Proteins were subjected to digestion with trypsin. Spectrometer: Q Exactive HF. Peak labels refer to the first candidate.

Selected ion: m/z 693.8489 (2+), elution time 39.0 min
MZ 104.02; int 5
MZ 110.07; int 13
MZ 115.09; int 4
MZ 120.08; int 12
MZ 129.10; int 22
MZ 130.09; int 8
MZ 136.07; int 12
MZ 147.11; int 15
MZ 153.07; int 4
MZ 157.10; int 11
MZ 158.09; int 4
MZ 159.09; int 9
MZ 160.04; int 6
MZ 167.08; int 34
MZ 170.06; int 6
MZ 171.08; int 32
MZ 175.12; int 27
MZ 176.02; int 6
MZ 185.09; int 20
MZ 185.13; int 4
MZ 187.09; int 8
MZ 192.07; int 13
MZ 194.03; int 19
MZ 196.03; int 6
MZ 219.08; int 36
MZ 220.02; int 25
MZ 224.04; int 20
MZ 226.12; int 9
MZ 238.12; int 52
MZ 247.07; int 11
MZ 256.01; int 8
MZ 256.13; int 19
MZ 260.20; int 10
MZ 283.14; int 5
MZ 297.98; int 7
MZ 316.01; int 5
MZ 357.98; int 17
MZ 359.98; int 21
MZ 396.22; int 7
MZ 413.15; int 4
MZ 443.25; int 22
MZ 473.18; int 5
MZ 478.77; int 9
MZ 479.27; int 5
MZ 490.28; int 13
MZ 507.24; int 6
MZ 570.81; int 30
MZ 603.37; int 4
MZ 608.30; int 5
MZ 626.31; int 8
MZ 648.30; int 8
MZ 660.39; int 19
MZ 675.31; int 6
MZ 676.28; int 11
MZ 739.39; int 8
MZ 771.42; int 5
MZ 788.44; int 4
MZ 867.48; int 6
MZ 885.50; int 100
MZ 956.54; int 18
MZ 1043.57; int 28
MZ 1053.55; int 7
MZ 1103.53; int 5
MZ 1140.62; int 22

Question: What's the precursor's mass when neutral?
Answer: Mass (neutral) 1385.683 Da, computed as (m/z − 1.00728) × 2.

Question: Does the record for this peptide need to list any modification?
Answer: Negative.

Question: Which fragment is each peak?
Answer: 147.11 = y1 +K | 260.20 = y2 +L | 490.28 = y4 +TE | 603.37 = y5 +L | 660.39 = y6 +G | 885.50 = y8 +PQ | 443.25 = y8 2+ | 956.54 = y9 +A | 478.77 = y9 2+ | 1043.57 = y10 +S | 1140.62 = y11 +P | 570.81 = y11 2+ | 247.07 = b2 +DM | 129.10 = y1-H2O | 130.09 = y1-NH3 | 771.42 = y7-NH3 | 413.15 = b4-H2O | 219.08 = a2 | 238.12 = internal PSA-H2O | 256.13 = internal PSA | 283.14 = internal PQG | 396.22 = internal PQGL | 626.31 = internal PQGLTE

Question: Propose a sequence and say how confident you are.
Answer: DMPSAPQGLTELK
How sure: 0.99
Alternative assignments: -

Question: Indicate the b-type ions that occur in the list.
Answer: b2.

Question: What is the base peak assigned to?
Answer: The ion observed at m/z 885.50 is y8. It represents the last 8 residues (PQGLTELK), charge 1+.

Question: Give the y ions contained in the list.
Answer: y1, y2, y4, y5, y6, y8, y9, y10 and y11.

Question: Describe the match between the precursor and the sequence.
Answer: The expected m/z is 693.8503, making the error -2.0 ppm.